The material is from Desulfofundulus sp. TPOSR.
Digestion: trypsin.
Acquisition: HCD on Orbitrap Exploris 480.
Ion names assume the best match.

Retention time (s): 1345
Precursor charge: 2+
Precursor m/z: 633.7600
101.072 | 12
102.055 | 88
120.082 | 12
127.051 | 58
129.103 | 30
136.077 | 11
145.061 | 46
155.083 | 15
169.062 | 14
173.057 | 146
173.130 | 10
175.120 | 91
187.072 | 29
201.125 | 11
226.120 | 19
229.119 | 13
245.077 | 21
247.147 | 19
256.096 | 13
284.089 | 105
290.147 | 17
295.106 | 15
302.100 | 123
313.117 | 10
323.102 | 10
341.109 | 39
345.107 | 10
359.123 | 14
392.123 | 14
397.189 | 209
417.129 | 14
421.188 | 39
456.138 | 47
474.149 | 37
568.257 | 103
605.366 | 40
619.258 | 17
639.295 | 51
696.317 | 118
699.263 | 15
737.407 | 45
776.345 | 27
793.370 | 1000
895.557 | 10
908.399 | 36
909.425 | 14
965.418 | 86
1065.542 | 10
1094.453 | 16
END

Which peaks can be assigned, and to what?
| m/z | ion |
|---|---|
| 175.12 | y_1+ |
| 290.15 | y_2+ |
| 421.19 | y_3+ |
| 568.26 | y_4+ |
| 639.30 | y_5+ |
| 696.32 | y_6+ |
| 793.37 | y_7+ |
| 397.19 | y_7++ |
| 908.40 | y_8+ |
| 965.42 | y_9+ |
| 1094.45 | y_10+ |
| 173.06 | b_2+ |
| 302.10 | b_3+ |
| 359.12 | b_4+ |
| 474.15 | b_5+ |
| 699.26 | b_8+ |
| 776.35 | y_7-NH3+ |
| 284.09 | b_3-H2O+ |
| 341.11 | b_4-H2O+ |
| 456.14 | b_5-H2O+ |
| 145.06 | a_2+ |
| 155.08 | int(PG) |
| 169.06 | int(EG-H2O) |
| 187.07 | int(EG) |
| 226.12 | int(PGA) |
| 245.08 | int(DE) |
| 417.13 | int(DEGD) |
| 619.26 | int(PGAFMD) |
| 102.06 | Imm-E |
| 120.08 | Imm-F |

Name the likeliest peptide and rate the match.
GDEGDPGAFMDR
Probability: 0.99

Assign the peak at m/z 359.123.
Peak at m/z 359.123, assigned b_4+: the first 4 residues (GDEG), charge 1+.